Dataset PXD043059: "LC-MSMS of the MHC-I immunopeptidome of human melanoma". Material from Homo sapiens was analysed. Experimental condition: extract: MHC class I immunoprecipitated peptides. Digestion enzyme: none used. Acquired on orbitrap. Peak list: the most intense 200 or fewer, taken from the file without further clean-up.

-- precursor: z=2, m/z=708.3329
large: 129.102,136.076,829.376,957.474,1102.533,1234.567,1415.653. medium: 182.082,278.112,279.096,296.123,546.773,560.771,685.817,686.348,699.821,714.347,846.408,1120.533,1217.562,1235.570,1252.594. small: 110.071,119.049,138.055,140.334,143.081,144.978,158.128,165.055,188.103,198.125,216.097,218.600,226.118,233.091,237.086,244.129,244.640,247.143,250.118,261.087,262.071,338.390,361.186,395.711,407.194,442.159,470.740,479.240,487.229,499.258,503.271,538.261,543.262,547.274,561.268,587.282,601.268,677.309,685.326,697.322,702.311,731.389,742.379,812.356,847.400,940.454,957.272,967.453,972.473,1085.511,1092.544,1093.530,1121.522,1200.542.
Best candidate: NTDRNIDKYNY
Estimated confidence: secure, 99%
PTMs: none
Molecular formula: C60H90N18O22
Calculated mass: 1414.6477 Da
Precursor mass error: +2.5 ppm
Matched intensity: 75%
Backbone bonds with an ion: 9 of 10
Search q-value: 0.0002
Protein: Protein TASOR (TASOR, Q9UK61)
Protein positions: 346-356
Taxon: Homo sapiens
Precursor neutral mass: 1414.651 Da
Fragment assignments: {"829.376": "b7", "1415.653": "p", "1102.533": "b9-H2O", "136.076": "imm. Y", "957.474": "b8", "1234.567": "b10", "560.771": "b9++", "714.347": "b6", "1235.570": "b10 M+1", "278.112": "y2-H2O", "279.096": "y2-NH3", "1120.533": "b9", "296.123": "y2", "1217.562": "b10-NH3", "182.082": "y1", "699.821": "p-NH3++", "812.356": "b7-NH3", "1092.544": "a9", "601.268": "b5", "216.097": "b2", "543.262": "y8++", "188.103": "a2", "587.282": "y4", "244.129": "internal DK", "561.268": "b9++ M+1", "487.229": "b4", "702.311": "y5", "479.240": "b8++", "442.159": "y3-NH3", "407.194": "internal DKY", "1200.542": "y9", "940.454": "b8-NH3", "697.322": "b6-NH3", "499.258": "internal DRNI"}